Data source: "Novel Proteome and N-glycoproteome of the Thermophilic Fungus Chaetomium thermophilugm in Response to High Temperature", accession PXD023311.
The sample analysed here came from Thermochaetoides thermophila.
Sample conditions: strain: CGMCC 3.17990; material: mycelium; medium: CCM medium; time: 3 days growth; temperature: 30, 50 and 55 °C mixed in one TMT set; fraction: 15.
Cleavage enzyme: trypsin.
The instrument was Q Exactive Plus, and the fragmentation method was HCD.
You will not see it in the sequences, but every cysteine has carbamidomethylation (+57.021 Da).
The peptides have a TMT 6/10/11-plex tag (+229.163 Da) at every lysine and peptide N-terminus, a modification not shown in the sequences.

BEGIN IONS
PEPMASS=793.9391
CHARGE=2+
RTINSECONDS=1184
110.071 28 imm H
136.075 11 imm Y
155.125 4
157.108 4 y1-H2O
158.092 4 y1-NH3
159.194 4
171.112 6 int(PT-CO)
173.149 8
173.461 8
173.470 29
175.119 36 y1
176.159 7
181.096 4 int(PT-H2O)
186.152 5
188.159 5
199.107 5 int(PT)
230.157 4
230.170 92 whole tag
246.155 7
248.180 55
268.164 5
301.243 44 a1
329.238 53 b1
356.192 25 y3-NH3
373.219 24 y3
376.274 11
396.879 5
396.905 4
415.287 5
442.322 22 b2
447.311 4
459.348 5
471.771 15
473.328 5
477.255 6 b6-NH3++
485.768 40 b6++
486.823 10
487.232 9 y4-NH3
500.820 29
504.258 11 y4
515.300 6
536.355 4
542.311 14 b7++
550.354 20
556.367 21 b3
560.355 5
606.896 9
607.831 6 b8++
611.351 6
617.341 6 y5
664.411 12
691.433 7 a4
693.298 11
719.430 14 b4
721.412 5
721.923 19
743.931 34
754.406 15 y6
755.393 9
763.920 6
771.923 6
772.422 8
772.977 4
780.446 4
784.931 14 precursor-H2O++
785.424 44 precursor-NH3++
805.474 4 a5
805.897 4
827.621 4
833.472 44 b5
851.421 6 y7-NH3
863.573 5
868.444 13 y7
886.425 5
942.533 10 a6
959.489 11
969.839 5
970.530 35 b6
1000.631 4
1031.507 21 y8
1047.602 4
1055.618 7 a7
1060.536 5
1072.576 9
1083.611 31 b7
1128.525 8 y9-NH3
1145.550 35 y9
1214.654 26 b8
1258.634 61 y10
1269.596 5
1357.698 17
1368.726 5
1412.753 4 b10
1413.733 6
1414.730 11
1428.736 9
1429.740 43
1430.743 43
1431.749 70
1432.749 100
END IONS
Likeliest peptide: VINYNHLMPTR
Probability: 99%
Chemical formula: C68[13C]4H116N19[15N]O18S | Calculated monoisotopic mass: 1585.8602 Da | Cleavages seen: 9 of 10 | Source protein: 60S ribosomal protein L27 (CTHT_0002720, G0RZE9) | Residues: 73-83 | Observed mass: 1585.864 Da | Order not shown by the fragments: P9-T10